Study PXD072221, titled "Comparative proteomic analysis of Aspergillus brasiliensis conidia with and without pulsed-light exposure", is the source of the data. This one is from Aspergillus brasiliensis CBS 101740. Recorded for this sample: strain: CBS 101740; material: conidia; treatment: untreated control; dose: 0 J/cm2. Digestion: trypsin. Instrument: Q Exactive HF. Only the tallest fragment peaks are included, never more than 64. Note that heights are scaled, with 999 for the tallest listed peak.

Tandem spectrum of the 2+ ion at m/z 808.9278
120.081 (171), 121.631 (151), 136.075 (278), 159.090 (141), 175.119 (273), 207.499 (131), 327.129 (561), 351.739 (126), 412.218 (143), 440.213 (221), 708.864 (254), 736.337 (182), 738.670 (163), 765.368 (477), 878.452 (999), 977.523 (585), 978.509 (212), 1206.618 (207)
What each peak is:
ion	m/z
y1	175.119
internal PND	327.129
b4	412.218
internal PNDL	440.213
y13++	708.864
y7	765.368
y8	878.452
y9	977.523
Putative peptide: LSPNDLVLSTDSLSR, very likely, 90%
Chemical formula: C68H117N19O26
Calculated mass: 1615.8417 Da
Precursor mass error: -0.4 ppm
Share of listed intensity explained: 67%
Backbone bonds with an ion: 6 of 14
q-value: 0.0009
From protein: Uncharacterized protein (ASPBRDRAFT_123307, A0A1L9UL52)
Taxon: Aspergillus brasiliensis